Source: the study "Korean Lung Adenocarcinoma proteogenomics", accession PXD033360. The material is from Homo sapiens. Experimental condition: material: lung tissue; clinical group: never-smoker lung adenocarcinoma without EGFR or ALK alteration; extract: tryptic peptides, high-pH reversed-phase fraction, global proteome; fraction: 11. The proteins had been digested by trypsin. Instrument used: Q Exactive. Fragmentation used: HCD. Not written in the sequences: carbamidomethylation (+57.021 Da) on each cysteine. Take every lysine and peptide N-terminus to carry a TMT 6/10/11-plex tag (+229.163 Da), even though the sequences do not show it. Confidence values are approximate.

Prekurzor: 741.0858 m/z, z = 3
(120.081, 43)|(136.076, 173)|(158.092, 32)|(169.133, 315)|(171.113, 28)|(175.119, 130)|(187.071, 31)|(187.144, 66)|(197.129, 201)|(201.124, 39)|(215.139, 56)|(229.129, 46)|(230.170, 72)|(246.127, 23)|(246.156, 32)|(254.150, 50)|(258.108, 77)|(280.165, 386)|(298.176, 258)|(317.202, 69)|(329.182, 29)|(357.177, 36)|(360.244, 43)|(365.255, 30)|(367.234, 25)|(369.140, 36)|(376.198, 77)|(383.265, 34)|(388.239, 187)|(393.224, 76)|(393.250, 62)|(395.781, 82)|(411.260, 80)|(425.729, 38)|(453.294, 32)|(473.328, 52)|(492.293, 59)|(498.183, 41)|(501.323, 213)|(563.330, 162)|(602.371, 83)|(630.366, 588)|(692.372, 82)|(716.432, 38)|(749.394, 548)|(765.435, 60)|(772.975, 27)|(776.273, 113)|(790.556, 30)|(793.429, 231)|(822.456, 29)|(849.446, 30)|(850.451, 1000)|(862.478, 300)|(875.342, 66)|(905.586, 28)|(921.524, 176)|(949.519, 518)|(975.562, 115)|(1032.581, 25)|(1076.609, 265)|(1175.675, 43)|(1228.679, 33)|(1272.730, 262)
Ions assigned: 175.119 is y1 +R, 246.156 is y2 +A, 393.224 is y3 +F, 492.293 is y4 +V, 563.330 is y5 +A, 692.372 is y6 +E, 749.394 is y7 +G, 862.478 is y8 +I, 975.562 is y9 +L, 1076.609 is y10 +T, 1175.675 is y11 +V, 1272.730 is y12 +P, 317.202 is b1 +S, 388.239 is b2 +A, 501.323 is b3 +L, 630.366 is b4 +E, 793.429 is b5 +Y, 850.451 is b6 +G, 949.519 is b7 +V, 158.092 is y1-NH3, 229.129 is y2-NH3, 376.198 is y3-NH3, 1228.679 is b10-H2O, 360.244 is a2, 473.328 is a3, 602.371 is a4, 765.435 is a5, 822.456 is a6, 921.524 is a7, 169.133 is internal-VP-CO, 171.113 is internal-IG, 187.071 is internal-GE, 187.144 is internal-TL-CO, 197.129 is internal-VP, 201.124 is internal-VT, 215.139 is internal-TL, 254.150 is internal-GVP, 258.108 is internal-GEA, 280.165 is internal-PVT-H2O, 298.176 is internal-PVT, 357.177 is internal-GEAV, 411.260 is internal-PVTL, 120.081 is imm. F, 136.076 is imm. Y, 230.170 is cleaved tag
Sequence: SALEYGVPVTLIGEAVFAR (confident)
Modified residues: only the fixed ones | Molecular formula: C100[13C]4H166N23[15N]O29 | Monoisotopic mass: 2220.2357 Da | Matched intensity: 90% | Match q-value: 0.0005 | Neutral mass: 2220.236 Da | Peptide ends: one end was not made by the enzyme